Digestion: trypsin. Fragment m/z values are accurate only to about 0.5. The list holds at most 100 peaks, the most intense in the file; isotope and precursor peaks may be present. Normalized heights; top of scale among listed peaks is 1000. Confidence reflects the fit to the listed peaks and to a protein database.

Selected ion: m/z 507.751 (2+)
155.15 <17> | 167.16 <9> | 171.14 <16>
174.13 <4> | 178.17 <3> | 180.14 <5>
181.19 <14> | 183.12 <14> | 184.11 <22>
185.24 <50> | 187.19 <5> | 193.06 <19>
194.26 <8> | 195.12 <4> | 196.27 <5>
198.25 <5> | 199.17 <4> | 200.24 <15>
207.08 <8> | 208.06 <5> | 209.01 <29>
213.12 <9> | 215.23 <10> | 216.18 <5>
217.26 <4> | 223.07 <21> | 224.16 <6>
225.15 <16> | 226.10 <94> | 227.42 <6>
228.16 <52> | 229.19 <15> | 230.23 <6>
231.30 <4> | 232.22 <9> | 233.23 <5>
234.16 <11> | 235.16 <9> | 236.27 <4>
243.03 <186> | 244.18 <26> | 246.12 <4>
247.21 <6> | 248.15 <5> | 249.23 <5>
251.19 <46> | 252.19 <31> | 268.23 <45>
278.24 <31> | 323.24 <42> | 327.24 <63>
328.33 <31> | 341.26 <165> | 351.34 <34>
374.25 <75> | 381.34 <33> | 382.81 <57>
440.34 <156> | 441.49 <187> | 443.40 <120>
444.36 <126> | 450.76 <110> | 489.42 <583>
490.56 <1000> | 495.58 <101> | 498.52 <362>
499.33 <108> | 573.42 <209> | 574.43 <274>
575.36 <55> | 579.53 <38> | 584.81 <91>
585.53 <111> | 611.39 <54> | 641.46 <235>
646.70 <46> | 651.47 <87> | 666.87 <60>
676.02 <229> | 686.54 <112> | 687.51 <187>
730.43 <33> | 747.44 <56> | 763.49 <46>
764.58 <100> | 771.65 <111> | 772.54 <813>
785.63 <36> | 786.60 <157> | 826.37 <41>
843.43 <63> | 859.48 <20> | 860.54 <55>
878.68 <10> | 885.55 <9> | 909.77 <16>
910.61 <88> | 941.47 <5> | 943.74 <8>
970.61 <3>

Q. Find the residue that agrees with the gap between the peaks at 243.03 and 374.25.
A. gap=131.22; residue=methionine (M); residue mass=131.04

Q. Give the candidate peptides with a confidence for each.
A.
1) NQMQNMLK(+8.01) (98%)

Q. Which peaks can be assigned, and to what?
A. b2-NH3 (226.10), b2 (243.03), y2-NH3 (251.19), y2 (268.23), b3 (374.25), y3-H2O (381.34), y7++ (450.76), p-H2O++ (498.52), y5 (641.46), b6-NH3 (730.43), b6 (747.44), y6 (772.54), b7-NH3 (843.43), b7 (860.54)

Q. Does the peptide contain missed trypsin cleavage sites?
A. No site was missed.